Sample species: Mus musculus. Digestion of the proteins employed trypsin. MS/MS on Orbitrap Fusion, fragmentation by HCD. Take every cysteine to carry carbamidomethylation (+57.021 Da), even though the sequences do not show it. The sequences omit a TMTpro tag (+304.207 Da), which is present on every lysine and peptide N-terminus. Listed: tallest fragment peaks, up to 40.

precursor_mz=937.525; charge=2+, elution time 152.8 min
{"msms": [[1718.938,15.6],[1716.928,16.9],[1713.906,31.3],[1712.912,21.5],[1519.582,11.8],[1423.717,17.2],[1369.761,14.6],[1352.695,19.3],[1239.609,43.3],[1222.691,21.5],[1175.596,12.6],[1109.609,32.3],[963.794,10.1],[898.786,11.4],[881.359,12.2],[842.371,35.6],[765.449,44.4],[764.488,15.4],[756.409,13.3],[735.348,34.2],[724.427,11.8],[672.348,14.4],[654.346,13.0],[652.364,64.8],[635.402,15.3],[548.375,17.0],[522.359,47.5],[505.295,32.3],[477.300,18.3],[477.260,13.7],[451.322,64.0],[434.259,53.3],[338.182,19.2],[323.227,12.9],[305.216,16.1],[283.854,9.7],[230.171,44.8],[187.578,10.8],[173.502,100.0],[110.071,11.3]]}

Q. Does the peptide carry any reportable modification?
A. Negative.

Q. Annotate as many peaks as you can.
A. 451.322 [y(1) +K], 522.359 [y(2) +A], 764.488 [y(4) +EI], 1109.609 [y(7) +SEE], 1222.691 [y(8) +I], 1369.761 [y(9) +F], 434.259 [b(1) +E], 505.295 [b(2) +A], 652.364 [b(3) +F], 765.449 [b(4) +I], 1239.609 [b(8)], 1352.695 [b(9) +I], 477.300 [a(2)], 305.216 [cleaved tag]

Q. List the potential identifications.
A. EAFISEEEIAK [99%]

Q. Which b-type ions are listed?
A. b1, b2, b3, b4, b8 and b9.

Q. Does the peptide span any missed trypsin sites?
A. No missed cleavages.

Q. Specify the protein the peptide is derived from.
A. Chromosome alignment-maintaining phosphoprotein 1 (Champ1, Q8K327), residues 680 to 690.

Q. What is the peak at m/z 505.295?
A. m/z 505.295 is assigned as b(2), that is, the first 2 residues (EA), charge 1+.